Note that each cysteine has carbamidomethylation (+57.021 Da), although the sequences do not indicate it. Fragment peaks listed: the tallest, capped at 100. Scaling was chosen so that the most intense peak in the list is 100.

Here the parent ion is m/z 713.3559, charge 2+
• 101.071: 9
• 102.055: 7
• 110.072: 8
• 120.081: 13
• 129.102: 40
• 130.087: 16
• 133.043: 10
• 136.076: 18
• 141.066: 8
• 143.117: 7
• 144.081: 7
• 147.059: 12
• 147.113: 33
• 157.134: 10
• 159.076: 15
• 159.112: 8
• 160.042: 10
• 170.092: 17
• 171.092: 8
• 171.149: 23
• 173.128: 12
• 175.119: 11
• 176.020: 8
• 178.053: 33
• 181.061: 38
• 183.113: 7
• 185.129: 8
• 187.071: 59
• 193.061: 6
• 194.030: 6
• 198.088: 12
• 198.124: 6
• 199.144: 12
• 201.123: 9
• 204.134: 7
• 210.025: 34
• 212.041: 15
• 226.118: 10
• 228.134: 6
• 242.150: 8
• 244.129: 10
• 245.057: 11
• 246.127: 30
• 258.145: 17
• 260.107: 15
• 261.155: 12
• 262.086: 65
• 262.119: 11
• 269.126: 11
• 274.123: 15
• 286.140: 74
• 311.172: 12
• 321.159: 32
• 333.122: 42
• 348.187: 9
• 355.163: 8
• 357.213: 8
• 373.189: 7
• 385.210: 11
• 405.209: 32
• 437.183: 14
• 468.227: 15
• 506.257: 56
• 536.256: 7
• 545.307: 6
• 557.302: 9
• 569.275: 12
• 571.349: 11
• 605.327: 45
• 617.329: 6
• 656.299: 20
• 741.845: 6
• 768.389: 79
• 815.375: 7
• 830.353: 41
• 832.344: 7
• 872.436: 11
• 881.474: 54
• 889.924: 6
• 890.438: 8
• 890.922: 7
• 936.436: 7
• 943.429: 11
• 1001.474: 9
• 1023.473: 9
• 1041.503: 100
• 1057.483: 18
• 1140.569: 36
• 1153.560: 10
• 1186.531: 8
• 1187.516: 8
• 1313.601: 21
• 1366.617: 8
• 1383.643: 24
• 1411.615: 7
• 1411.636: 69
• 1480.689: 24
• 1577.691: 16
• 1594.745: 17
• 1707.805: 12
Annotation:
  147.113 y1
  204.134 y2
  261.155 y3
  348.187 y4
  405.209 y5
  506.257 y6
  605.327 y7
  768.389 y8
  881.474 y9
  1041.503 y10
  1140.569 y11
  187.071 b2
  286.140 b3
  385.210 b4
  129.102 y1-18
  130.087 y1-17
  244.129 y3-17
  159.076 a2
  258.145 a3
  357.213 a4
  373.189 internal-VCL
  437.183 internal-CLY
  536.256 internal-VCLY
  102.055 immonium E
  133.043 immonium C(cam)
  136.076 immonium Y
Possible sequences:
- GEVVCLYVTGSGGK (prob. 99%)
PTMs: only the fixed ones
Chemical formula: C61H100N16O21S
Monoisotopic mass: 1424.6970 Da
Precursor mass error: +0.2 ppm
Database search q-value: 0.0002
Precursor neutral mass: 1424.697 Da
Stretches of unproven order: G1-E2

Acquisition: Proteins were proteolysed with trypsin. Multiply charged fragments may be listed at their singly charged m/z, since the data were charge-deconvoluted.